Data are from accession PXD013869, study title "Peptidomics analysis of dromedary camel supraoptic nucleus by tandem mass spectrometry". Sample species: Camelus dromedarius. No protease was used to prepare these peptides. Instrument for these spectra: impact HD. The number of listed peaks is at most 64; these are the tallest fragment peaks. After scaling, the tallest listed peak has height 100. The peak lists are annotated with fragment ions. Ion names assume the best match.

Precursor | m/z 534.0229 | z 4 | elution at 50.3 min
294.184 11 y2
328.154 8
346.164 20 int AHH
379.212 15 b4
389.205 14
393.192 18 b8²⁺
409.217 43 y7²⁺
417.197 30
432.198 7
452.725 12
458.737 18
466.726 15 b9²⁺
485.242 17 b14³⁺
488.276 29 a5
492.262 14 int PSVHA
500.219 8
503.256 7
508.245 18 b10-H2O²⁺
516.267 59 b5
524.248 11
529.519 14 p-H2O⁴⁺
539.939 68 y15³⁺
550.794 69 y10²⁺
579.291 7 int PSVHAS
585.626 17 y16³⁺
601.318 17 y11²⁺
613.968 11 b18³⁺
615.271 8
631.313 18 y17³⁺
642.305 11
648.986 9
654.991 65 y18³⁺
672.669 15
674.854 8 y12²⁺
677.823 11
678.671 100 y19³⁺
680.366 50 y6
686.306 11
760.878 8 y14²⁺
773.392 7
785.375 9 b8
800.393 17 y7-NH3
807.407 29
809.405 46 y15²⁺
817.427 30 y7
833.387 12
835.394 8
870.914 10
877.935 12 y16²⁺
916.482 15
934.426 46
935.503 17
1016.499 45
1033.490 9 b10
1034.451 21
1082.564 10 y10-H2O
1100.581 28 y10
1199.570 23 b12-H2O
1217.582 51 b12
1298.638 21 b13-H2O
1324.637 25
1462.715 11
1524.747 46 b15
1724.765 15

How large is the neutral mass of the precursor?
2132.062 Da, i.e. (m/z − 1.00728) × 4.

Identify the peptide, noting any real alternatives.
VAAHHPGDFTPSVHASLDKF
Estimated probability: 99%

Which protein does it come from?
Hemoglobin subunit alpha (HBA, P63106), residues 109 to 128 (other genes whose proteins hold it: 3).

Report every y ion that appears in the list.
y2, y6, y7, y10, y11, y12, y14, y15, y16, y17, y18 and y19.